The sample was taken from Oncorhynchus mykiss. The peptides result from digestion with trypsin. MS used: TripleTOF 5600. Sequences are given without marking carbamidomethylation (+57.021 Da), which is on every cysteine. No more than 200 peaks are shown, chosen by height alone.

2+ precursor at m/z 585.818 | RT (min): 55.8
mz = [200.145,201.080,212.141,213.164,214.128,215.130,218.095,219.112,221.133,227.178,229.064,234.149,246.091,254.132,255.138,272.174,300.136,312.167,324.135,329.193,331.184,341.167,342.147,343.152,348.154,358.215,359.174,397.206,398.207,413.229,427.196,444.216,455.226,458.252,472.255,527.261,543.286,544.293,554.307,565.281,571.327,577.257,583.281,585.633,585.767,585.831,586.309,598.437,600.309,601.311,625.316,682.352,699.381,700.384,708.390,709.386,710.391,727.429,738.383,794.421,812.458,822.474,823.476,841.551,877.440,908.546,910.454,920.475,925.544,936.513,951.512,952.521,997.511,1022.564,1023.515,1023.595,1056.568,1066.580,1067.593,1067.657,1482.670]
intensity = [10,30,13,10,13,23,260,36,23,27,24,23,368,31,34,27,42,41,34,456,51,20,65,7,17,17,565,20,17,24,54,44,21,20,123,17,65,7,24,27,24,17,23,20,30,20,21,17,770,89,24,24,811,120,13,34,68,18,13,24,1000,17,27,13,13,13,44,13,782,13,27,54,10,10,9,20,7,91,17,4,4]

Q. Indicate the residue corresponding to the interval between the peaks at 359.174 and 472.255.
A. Here the gap is 113.081, a match for leucine or isoleucine (L/I) with its residue mass of 113.084.

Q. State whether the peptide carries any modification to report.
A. No, there is none to report.

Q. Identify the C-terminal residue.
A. Arginine [R].

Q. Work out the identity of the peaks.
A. y2 +PR = 272.174, y3 +G = 329.193, y4 +D = 444.216, y5 +V = 543.286, y6 +G = 600.309, y7 +V = 699.381, y8 +L = 812.458, y9 +L = 925.544, y10 +M = 1056.568, b2 +NM = 246.091, b3 +L = 359.174, b4 +L = 472.255, b5 +V = 571.327, b7 +GV = 727.429, y3-NH3 = 312.167, y4-NH3 = 427.196, y6-NH3 = 583.281, y7-NH3 = 682.352, b2-NH3 = 229.064, b3-H2O = 341.167, b3-NH3 = 342.147, b4-NH3 = 455.226, b5-NH3 = 554.307, b7-NH3 = 710.391, a2 = 218.095, a3 = 331.184, internal MLL = 358.215, b3-NH3 M+1 = 343.152, y5 M+1 = 544.293, y6 M+1 = 601.311, y7 M+1 = 700.384

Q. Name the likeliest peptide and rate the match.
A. NMLLVGVDGPR
Match probability: 0.99